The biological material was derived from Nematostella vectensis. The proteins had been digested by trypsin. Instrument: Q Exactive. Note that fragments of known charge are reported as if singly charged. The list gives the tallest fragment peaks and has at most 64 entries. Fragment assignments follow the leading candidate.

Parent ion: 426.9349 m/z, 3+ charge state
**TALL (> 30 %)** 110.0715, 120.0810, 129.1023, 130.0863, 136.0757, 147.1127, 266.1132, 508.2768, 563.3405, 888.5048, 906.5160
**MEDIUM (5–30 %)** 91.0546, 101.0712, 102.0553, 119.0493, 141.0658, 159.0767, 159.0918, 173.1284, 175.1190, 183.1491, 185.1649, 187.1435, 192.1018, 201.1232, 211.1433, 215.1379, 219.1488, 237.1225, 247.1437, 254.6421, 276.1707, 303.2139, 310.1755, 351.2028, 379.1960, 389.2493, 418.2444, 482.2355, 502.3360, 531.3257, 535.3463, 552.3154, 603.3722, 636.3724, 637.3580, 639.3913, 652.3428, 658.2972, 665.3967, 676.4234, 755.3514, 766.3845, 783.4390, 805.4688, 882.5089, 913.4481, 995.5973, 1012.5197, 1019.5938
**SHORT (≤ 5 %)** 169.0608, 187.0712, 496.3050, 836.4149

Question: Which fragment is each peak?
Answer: imm E at 102.0553, imm H at 110.0715, y1-H2O at 129.1023, y1-NH3 at 130.0863, y1 at 147.1127, y3^2+ at 187.1435, a5 at 535.3463, b5 at 563.3405, y5 at 603.3722, b6 at 676.4234, b7 at 805.4688, b8-H2O at 888.5048, b8 at 906.5160, b9 at 1019.5938

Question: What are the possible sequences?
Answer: GRVIHLETLLK
Assignment confidence: 0.99
Also possible: nothing close

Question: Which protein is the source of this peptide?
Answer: Uncharacterized protein (NEMVEDRAFT_v1g243058, A7S5T2), residues 31 to 41 (not unique: other genes encoding it, 2).

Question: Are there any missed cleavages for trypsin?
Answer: The sequence shows 1: after R2.